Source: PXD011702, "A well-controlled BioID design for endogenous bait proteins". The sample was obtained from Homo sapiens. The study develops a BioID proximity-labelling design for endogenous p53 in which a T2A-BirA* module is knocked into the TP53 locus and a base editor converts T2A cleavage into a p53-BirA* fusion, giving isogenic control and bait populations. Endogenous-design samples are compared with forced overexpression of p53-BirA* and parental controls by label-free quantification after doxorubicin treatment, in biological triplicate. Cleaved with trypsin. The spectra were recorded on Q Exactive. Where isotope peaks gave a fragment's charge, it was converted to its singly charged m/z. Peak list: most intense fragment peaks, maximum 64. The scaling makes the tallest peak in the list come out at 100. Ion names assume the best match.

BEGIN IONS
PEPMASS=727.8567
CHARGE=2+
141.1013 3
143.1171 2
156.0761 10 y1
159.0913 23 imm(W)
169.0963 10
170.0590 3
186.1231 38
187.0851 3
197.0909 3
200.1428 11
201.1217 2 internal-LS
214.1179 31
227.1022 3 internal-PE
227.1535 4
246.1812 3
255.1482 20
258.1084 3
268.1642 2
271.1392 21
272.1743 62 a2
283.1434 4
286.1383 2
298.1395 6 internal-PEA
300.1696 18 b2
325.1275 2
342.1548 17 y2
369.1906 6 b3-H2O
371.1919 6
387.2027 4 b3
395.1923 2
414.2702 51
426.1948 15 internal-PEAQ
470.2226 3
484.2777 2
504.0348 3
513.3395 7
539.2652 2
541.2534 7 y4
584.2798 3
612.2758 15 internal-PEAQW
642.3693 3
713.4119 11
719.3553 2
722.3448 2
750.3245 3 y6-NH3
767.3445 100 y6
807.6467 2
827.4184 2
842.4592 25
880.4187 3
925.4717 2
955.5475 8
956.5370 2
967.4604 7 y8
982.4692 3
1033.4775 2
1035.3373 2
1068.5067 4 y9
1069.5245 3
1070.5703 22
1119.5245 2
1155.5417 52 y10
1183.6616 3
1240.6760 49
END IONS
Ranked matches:
#1 WLSTSIPEAQWH | very high
Modified residues: none
Elemental formula: C68H95N17O19
Calculated monoisotopic mass: 1453.6990 Da
Mass error: -0.1 ppm
Backbone bonds with an ion: 7 of 11
Protein's organism: Homo sapiens
Termini: one end was not made by the enzyme
Order not fixed by the main ion series: W1-L2, S5-I6, P7-E8, A9-Q10